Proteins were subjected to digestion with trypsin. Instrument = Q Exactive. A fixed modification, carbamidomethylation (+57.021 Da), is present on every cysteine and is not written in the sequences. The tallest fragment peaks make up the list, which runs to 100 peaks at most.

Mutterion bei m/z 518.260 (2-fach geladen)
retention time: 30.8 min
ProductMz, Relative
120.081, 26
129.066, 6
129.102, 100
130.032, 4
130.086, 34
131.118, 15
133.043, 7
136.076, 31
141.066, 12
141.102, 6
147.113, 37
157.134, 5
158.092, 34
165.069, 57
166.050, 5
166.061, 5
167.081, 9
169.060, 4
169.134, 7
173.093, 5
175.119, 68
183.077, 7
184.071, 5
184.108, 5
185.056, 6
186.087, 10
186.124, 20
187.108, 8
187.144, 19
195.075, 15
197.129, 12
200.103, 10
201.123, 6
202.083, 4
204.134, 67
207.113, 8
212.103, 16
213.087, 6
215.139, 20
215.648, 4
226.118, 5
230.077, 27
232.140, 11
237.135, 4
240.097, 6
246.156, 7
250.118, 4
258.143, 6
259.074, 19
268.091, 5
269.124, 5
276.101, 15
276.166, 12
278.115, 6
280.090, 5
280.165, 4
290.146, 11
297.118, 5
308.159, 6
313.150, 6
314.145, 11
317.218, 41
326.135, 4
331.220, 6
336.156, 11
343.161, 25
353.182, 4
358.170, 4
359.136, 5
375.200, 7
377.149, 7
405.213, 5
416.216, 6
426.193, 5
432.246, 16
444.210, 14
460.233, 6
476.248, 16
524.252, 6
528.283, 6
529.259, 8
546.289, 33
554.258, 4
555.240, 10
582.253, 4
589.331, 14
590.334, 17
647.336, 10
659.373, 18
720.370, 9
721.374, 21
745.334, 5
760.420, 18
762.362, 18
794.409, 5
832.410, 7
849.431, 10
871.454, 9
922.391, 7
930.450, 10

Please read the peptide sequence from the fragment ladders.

The precursor ion at m/z 518.260 carries charge 2+, so its neutral mass is 1034.505 Da.

From the C-terminus, the y series, with water plus one proton (19.018) as its origin:
y1 147.113: +128.095 = K
y2 204.134: +57.021 = G
y3 317.218: +113.084 = L/I
y4 432.246: +115.028 = D
y5 546.289: +114.043 = N
y6 659.373: +113.084 = L/I
y7 760.420: +101.047 = T
Gap between the last y ion and the whole peptide (MH+): 275.09 = a gap (could be M(+15.99) + Q, in either order)

Reading from the N-terminal end, the b series starts at a proton (1.007):
b2 276.101: +275.094 = a gap (could be M(+15.99) + Q, in either order)
b3 377.149: +101.048 = T

Partial sequence: [275.094 Da]TLNDLGK. L is written for L/I.

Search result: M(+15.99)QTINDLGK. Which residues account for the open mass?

275.094 Da is M(+15.99)Q, whose residues add up to 275.094.
Calculated mass 1034.507 Da; observed 1034.505 Da.

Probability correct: 99%
Peak assignments: 147.113 = y1; 204.134 = y2; 317.218 = y3; 432.246 = y4; 546.289 = y5; 659.373 = y6; 760.420 = y7; 276.101 = b2; 377.149 = b3; 129.102 = y1-H2O; 130.086 = y1-NH3; 186.124 = y2-H2O; 187.108 = y2-NH3; 528.283 = y5-H2O; 529.259 = y5-NH3; 871.454 = y8-NH3; 212.103 = b2-CH4SO; 259.074 = b2-NH3; 313.150 = b3-CH4SO; 359.136 = b3-H2O; 343.161 = internal IND; 444.210 = internal TIND